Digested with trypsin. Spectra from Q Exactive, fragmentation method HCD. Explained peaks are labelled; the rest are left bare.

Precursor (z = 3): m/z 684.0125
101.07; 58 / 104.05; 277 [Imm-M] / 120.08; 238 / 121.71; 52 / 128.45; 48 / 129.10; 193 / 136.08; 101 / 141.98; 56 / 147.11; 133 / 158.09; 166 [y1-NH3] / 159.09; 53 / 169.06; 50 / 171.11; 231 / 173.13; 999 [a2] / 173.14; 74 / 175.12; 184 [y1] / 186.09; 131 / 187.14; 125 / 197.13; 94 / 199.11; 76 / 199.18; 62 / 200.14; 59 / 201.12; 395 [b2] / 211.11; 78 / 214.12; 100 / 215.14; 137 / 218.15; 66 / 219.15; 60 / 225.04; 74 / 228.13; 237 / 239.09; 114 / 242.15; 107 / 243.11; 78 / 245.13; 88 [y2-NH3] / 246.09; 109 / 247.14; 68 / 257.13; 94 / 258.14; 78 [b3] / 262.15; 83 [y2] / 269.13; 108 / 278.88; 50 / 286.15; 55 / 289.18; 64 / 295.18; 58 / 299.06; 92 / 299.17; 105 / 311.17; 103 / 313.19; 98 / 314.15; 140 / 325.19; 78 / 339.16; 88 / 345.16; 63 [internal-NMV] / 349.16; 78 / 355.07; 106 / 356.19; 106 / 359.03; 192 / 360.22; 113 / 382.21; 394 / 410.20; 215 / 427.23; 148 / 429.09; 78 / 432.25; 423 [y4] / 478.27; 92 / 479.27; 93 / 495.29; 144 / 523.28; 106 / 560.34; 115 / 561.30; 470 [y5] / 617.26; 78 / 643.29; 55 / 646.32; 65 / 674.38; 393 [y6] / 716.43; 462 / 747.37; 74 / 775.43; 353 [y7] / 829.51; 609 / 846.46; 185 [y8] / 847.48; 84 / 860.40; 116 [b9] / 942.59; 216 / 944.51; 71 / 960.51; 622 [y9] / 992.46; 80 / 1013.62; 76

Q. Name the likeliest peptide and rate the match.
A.
#1 SLGSSNSINMVNATLEGLSR, probability 0.99
Likely interfering peptide: LGANAILGVSLAAAK [z=2] - 147.11 [y1], 171.11 [b2], 218.15 [y2], 242.15 [b3], 289.18 [y3], 356.19 [b4], 360.22 [y4], 427.23 [b5], 560.34 [y6], 716.43 [y8], 829.51 [y9]